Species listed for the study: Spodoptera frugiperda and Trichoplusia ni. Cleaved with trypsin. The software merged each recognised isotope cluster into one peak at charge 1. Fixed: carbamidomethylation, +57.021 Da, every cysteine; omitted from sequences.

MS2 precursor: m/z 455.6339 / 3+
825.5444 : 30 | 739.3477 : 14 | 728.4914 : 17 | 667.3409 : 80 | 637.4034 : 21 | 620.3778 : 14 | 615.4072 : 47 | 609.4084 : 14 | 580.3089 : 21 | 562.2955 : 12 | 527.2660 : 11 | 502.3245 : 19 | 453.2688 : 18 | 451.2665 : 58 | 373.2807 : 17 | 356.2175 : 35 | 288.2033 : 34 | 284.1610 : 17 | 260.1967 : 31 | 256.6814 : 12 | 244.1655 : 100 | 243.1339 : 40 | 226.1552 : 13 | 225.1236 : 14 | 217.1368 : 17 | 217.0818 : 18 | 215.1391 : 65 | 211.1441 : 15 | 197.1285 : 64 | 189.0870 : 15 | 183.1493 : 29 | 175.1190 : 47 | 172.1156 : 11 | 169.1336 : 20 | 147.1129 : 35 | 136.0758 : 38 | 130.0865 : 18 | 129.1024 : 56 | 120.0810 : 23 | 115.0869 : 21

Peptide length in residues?
It contains 12 residues.

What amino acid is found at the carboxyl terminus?
Lysine (K)

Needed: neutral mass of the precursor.
1363.880 Da, found by subtracting 1.00728 from the m/z and multiplying the difference by 3.

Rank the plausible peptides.
KKPVSPIIEILK (almost certain, 99%)

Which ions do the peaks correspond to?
[(129.1024, "b2²⁺"), (615.4072, "y5"), (147.1129, "y1"), (356.2175, "int IIE"), (260.1967, "y2"), (825.5444, "y7"), (637.4034, "b6"), (502.3245, "y4"), (453.2688, "int PIIE"), (130.0865, "y1-NH3"), (373.2807, "y3"), (728.4914, "y6"), (284.1610, "int PVS"), (620.3778, "b6-NH3"), (609.4084, "a6")]

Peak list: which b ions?
b2 and b6.

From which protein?
E2 ubiquitin-conjugating enzyme (SFRICE_004398, A0A2H1VE70, Spodoptera frugiperda), residues 928 to 939; number of other genes with the same peptide: 1.